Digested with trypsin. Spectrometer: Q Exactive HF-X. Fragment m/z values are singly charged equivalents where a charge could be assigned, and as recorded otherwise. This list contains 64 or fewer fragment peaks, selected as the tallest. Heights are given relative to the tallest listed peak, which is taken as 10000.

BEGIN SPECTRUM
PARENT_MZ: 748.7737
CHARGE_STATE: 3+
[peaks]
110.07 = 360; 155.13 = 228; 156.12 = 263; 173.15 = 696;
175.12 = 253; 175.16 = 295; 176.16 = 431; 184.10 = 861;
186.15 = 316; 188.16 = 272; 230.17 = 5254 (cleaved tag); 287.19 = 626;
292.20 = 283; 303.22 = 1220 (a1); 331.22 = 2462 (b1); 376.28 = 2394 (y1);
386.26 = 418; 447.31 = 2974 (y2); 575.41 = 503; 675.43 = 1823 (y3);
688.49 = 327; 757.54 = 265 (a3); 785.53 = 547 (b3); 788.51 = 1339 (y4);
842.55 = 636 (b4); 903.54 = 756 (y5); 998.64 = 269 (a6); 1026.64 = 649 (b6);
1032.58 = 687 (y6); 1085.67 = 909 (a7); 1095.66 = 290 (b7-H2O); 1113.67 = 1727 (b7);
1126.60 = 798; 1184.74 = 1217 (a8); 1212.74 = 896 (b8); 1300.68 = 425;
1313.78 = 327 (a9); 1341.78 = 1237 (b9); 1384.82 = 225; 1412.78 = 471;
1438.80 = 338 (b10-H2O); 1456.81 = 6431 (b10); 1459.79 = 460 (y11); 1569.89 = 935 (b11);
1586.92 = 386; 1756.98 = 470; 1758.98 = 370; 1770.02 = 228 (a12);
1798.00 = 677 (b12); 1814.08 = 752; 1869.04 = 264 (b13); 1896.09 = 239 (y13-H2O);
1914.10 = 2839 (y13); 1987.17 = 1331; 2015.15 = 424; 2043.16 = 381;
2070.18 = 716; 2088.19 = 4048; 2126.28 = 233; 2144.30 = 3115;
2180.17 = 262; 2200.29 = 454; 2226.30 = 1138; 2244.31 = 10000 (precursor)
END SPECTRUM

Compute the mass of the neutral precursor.
Multiplying (m/z − 1.00728) by 3 gives a neutral mass of 2243.299 Da.

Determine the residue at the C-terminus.
That is lysine (K).

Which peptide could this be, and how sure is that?
[TMT6plex]-TPK[TMT6plex]GPSSVEDIK[Succinyl]AK[TMT6plex]
Assignment confidence: probable, 90%
Alternative assignments: none

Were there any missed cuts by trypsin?
The peptide has 1, after K3.

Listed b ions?
b1, b3, b4, b6, b7, b8, b9, b10, b11, b12 and b13.

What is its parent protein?
Nucleophosmin (NPM1, P06748), residues 237 to 250.

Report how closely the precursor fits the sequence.
The calculated value is m/z 748.7733, and the resulting error is +0.5 ppm.